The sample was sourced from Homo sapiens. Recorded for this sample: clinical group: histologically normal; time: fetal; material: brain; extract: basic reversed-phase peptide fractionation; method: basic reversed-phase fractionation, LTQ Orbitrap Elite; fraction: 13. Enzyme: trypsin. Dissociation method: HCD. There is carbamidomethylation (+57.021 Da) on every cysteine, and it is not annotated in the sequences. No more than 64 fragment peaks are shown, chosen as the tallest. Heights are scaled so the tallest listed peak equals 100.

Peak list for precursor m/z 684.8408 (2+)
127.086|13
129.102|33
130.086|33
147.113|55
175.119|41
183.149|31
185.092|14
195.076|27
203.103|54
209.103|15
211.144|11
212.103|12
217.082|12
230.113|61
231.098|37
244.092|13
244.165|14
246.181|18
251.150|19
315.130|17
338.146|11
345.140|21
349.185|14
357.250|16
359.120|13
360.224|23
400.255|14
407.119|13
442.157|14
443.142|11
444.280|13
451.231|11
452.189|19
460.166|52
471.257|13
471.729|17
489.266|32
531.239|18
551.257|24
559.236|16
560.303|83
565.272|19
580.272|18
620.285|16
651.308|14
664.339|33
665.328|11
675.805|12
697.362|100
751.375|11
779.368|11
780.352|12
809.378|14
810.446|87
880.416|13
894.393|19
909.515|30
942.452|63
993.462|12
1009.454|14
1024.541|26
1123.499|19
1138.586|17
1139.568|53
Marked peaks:
129.102 → y1-H2O
130.086 → y1-NH3
147.113 → y1
209.103 → internal-HA
212.103 → b2-H2O
230.113 → b2
244.092 → internal-QN(deam)
246.181 → y2
251.150 → internal-LH
315.130 → internal-AEN
338.146 → internal-HAE
345.140 → b3
349.185 → y6++
359.120 → internal-QN(deam)D
360.224 → y3
442.157 → b4-H2O
443.142 → b4-NH3
451.231 → internal-LHAE
452.189 → internal-HAEN
460.166 → b4
471.257 → y4-H2O
489.266 → y4
531.239 → a5
559.236 → b5
560.303 → y5
697.362 → y6
809.378 → b7
810.446 → y7
880.416 → b8
909.515 → y8
1009.454 → b9
1024.541 → y9
1123.499 → b10
1139.568 → y10
Ranking:
  TQN(deam)DVLHAENVK (prob. 95%)
  TQ(deam)NDVLHAENVK (prob. 5%)
Positional isomers that this scan does not fully resolve.
Mods: deamidation on N3; Molecular formula: C57H93N17O22; Precursor error: -0.8 ppm; Precursor neutral mass: 1367.667 Da